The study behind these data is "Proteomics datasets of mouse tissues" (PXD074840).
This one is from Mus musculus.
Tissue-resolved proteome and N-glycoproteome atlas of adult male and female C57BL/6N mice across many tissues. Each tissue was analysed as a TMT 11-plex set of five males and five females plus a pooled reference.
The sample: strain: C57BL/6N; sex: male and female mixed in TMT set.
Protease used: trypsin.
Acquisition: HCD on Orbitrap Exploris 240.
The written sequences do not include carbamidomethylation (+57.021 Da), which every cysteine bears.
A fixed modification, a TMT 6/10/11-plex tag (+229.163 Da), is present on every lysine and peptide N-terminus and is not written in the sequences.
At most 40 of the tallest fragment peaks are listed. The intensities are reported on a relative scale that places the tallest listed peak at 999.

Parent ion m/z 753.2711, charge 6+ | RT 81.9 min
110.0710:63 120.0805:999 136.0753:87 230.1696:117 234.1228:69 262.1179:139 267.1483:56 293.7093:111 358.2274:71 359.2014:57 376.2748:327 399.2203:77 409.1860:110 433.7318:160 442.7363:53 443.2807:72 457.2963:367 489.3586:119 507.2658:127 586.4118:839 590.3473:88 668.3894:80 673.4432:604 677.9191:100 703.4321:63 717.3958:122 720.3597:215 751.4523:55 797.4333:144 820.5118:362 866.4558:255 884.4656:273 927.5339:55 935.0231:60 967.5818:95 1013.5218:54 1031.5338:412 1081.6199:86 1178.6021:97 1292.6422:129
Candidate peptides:
1. NVFIIGATNRPDIIDPAILRPGRLDQLIYIPLPDEK: 60%
Annotated peaks: 376.2748 is y1+, 717.3958 is y4+, 359.2014 is y4++, 927.5339 is y6+, 443.2807 is b2+, 590.3473 is b3+, 703.4321 is b4+, 935.0231 is b15++, 120.0805 is Imm-F, 136.0753 is Imm-Y, 230.1696 is cleaved tag
Probably mixed in: QVPNESFFNFFSPLK/3 at m/z 753.75, with 457.2963 is b2+, 489.3586 is y2+, 586.4118 is y3+, 668.3894 is b4+, 673.4432 is y4+, 797.4333 is b5+, 820.5118 is y5+, 884.4656 is b6+, 967.5818 is y6+, 1031.5338 is b7+, 1081.6199 is y7+, 1178.6021 is b8+, 1292.6422 is b9+